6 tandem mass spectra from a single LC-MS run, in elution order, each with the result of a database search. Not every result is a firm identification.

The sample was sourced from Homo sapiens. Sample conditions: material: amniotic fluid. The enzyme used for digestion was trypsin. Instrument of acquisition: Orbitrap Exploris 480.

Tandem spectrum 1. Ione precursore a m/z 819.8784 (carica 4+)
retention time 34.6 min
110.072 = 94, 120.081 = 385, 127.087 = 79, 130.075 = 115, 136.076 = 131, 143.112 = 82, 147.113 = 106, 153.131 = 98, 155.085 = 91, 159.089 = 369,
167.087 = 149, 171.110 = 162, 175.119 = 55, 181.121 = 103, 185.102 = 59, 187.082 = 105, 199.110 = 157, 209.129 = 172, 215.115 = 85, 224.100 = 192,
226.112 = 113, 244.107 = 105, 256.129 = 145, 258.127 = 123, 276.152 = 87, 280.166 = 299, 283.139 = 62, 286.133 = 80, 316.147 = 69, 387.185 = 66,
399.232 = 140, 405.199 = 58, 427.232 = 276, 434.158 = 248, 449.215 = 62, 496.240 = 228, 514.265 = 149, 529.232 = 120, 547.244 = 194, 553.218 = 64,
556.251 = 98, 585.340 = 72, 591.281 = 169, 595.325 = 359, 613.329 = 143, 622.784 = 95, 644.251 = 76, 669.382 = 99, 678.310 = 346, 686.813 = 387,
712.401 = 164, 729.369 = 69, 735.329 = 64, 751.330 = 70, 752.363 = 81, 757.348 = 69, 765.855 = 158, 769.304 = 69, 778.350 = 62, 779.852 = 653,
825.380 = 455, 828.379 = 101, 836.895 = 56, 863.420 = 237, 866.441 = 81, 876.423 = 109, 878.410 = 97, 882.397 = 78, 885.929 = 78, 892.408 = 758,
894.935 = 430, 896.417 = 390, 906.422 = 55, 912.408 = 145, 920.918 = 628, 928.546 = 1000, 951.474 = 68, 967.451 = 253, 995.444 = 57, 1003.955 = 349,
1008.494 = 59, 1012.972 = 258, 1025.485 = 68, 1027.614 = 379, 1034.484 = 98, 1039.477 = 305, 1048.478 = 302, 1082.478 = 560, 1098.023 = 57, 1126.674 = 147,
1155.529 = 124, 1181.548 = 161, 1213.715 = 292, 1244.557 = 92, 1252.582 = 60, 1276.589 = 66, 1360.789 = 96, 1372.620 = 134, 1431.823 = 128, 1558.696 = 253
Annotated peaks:
  147.113 y1 +K
  405.199 y3 +EE
  591.281 y4 +W
  678.310 y5 +S
  825.380 y6 +F
  896.417 y7 +A
  967.451 y8 +A
  1082.478 y9 +D
  1181.548 y10 +V
  1252.582 y11 +A
  769.304 b6
  1244.557 b10
  622.784 b10^2+
  1372.620 b11 +Q
  686.813 b11^2+
  1558.696 b12 +W
  779.852 b12^2+
  828.379 b13^2+ +P
  892.408 b14^2+ +Q
  920.918 b15^2+ +G
  1048.478 b18^2+ +PSA
  1098.023 b19^2+ +V
  1155.529 b20^2+ +D
  387.185 y3-H2O
  878.410 y7-H2O
  912.408 b15-NH3^2+
  1003.955 b17-H2O^2+
  1039.477 b18-H2O^2+
  244.107 internal GW
  256.129 internal PSA
  283.139 internal PQG
  110.072 immonium H
  120.081 immonium F
ID: DGWHSWPIAH[Carbamidomethyl]QWPQGPSAVDAAFSWEEK
Probability: 40%
Next best: DGWH[Carbamidomethyl]SWPIAHQWPQGPSAVDAAFSWEEK, probability 20%
The site of the modification is ambiguous.

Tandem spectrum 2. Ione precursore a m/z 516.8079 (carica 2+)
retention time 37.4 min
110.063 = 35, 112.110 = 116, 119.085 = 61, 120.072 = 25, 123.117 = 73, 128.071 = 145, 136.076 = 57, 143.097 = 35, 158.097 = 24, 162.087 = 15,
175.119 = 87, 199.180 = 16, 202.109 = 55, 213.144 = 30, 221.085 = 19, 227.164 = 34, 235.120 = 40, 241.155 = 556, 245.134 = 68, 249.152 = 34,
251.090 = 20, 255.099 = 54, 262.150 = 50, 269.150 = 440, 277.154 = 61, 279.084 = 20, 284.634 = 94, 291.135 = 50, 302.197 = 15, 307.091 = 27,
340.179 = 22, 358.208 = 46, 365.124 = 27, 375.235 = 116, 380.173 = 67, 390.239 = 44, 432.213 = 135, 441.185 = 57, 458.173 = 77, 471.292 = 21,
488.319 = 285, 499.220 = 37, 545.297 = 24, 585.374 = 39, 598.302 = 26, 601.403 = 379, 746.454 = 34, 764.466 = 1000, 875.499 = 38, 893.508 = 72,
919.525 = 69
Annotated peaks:
  175.119 y1 +R
  262.150 y2 +S
  375.235 y3 +L
  488.319 y4 +L
  601.403 y5 +L
  764.466 y6 +Y
  893.508 y7 +E
  269.150 b2 +[Delta:H(2)C(2)]-LE
  432.213 b3 +Y
  545.297 b4 +L
  358.208 y3-NH3
  471.292 y4-NH3
  746.454 y6-H2O
  875.499 y7-H2O
  112.110 a1
  241.155 a2
  277.154 internal YL
  390.239 internal YLL
  136.076 immonium Y
ID: [Delta:H(2)C(2)]-LEYLLLSR
Probability: 85%

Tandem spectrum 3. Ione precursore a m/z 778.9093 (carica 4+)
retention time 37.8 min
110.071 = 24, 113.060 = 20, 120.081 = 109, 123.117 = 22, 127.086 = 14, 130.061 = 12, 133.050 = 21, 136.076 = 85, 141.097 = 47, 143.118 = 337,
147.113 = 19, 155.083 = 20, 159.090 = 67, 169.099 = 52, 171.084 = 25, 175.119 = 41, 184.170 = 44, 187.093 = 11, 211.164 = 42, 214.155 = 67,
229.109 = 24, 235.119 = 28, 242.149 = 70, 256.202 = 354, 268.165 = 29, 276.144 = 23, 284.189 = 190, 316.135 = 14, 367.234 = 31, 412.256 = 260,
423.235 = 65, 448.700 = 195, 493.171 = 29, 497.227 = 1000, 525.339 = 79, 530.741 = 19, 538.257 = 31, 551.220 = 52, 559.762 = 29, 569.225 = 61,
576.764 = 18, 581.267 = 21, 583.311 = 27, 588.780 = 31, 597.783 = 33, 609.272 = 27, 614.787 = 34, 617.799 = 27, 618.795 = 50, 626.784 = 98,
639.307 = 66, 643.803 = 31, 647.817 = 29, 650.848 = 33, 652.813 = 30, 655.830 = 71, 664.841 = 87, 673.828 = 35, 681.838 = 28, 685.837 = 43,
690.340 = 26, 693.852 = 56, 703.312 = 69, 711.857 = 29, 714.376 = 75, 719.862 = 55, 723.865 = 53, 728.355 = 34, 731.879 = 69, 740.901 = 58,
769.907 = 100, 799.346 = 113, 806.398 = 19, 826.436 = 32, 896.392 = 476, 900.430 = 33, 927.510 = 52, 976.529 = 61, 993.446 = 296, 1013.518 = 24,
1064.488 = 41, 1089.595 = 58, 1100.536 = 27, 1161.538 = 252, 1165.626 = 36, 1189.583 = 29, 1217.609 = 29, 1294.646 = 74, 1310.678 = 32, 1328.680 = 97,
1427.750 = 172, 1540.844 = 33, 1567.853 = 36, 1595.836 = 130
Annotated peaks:
  175.119 y1 +R
  423.235 y3 +FT
  538.257 y4 +D
  639.307 y5 +T
  799.346 y6 +C[Carbamidomethyl]
  896.392 y7 +P
  448.700 y7^2+
  993.446 y8 +P
  497.227 y8^2+
  1064.488 y9 +A
  1161.538 y10 +P
  581.267 y10^2+
  1189.583 y20^2+
  1294.646 y22^2+ +PL
  412.256 b3 +[Carbamidomethyl]-LLQ
  525.339 b4 +L
  143.118 a1
  256.202 a2
  214.155 internal LQ-CO
  242.149 internal LQ
  268.165 internal PLG
  110.071 immonium H
  120.081 immonium F
  136.076 immonium Y
ID: [Carbamidomethyl]-LLQLPLGFLYVHHTYVPAPPC[Carbamidomethyl]TDFTR
Probability: 40%

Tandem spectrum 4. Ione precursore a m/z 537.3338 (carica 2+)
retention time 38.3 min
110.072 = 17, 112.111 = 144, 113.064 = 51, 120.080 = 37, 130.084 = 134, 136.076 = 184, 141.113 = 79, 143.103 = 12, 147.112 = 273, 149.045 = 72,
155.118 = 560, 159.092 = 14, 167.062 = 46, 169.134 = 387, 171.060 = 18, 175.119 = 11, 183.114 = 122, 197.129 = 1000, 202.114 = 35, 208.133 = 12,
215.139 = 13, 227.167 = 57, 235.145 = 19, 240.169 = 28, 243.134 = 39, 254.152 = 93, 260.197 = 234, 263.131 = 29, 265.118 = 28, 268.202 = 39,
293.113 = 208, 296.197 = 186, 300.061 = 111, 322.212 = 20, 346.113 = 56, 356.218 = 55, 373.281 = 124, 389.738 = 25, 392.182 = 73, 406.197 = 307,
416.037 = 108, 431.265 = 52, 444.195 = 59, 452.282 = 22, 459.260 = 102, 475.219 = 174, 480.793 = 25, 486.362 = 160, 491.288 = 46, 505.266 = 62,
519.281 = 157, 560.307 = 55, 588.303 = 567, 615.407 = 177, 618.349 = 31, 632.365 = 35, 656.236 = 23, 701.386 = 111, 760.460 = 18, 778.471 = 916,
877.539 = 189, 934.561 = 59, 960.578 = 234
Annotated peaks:
  147.112 y1 +K
  260.197 y2 +L
  373.281 y3 +L
  486.362 y4 +L
  615.407 y5 +E
  778.471 y6 +Y
  389.738 y6^2+
  877.539 y7 +V
  934.561 y8 +G
  197.129 b2 +[Delta:H(2)C(2)]-LG
  296.197 b3 +V
  459.260 b4 +Y
  588.303 b5 +E
  701.386 b6 +L
  130.084 y1-NH3
  760.460 y6-H2O
  112.111 a1
  169.134 a2
  268.202 a3
  431.265 a4
  560.307 a5
  215.139 internal EL-CO
  243.134 internal EL
  265.118 internal YE-CO
  293.113 internal YE
  356.218 internal ELL
  392.182 internal VYE
  406.197 internal YEL
  505.266 internal VYEL
  519.281 internal YELL
  136.076 immonium Y
ID: [Delta:H(2)C(2)]-LGVYELLLK
Probability: 85%

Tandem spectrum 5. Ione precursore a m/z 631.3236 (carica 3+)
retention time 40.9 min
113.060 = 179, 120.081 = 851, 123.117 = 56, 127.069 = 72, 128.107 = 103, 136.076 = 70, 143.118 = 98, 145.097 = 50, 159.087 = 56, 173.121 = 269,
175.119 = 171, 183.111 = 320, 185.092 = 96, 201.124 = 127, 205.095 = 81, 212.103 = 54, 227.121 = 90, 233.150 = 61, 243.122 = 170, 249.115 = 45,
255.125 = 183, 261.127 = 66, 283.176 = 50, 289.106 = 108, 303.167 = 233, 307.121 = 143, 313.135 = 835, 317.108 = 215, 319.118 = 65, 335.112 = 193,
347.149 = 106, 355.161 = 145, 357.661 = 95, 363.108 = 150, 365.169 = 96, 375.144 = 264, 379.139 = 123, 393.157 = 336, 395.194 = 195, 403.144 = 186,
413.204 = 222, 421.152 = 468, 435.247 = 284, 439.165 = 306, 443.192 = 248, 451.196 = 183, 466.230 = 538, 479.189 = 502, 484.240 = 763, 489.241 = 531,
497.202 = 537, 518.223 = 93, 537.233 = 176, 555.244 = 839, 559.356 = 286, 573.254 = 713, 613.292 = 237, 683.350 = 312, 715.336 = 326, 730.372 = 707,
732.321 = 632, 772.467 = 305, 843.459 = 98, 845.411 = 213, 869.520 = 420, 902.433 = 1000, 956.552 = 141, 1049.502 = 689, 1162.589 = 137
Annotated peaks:
  175.119 y1 +R
  489.241 y4 +GEQ
  732.321 y6 +QD
  845.411 y7 +I
  902.433 y8 +G
  1049.502 y9 +F
  1162.589 y10 +I
  413.204 b4
  484.240 b5 +A
  730.372 b7 +FV
  843.459 b8 +I
  357.661 y6-H2O^2+
  395.194 b4-H2O
  466.230 b5-H2O
  613.292 b6-H2O
  120.081 immonium F
ID: [Delta:H(2)C(2)]-VEGTAFVIFGIQDGEQR
Probability: 85%

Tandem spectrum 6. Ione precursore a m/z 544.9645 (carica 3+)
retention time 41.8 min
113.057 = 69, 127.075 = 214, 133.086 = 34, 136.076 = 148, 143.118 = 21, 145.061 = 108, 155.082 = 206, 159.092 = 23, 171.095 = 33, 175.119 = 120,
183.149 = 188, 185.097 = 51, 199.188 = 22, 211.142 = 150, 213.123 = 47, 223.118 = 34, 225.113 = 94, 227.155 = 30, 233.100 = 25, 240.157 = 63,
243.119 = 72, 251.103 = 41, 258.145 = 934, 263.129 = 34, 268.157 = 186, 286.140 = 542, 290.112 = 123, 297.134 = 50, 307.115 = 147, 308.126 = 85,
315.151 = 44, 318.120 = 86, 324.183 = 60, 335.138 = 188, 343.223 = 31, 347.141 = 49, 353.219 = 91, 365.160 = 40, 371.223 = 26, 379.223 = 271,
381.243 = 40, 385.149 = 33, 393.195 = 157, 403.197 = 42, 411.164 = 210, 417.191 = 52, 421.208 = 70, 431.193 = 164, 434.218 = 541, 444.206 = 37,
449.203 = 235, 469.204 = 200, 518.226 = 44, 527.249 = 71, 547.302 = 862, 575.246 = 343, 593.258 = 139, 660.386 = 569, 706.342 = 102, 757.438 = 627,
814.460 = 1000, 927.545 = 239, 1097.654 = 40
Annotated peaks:
  175.119 y1 +R
  434.218 y3 +VC[Carbamidomethyl]
  547.302 y4 +I
  660.386 y5 +L
  757.438 y6 +P
  379.223 y6^2+
  814.460 y7 +G
  927.545 y8 +I
  1097.654 y10 +GL
  286.140 b2 +[Carbamidomethyl]-DL
  449.203 b3 +Y
  593.258 b5 +SG
  706.342 b6 +L
  318.120 y2-NH3
  417.191 y3-NH3
  431.193 b3-H2O
  518.226 b4-H2O
  575.246 b5-H2O
  145.061 a1
  258.145 a2
  421.208 a3
  155.082 internal GP
  251.103 internal YS
  290.112 internal YSG-H2O
  308.126 internal YSG
  136.076 immonium Y
ID: [Carbamidomethyl]-DLYSGLIGPLIVC[Carbamidomethyl]R
Probability: 60%
Next best: D[Carbamidomethyl]LYSGLIGPLIVC[Carbamidomethyl]R, probability 10%
The site of the modification is ambiguous.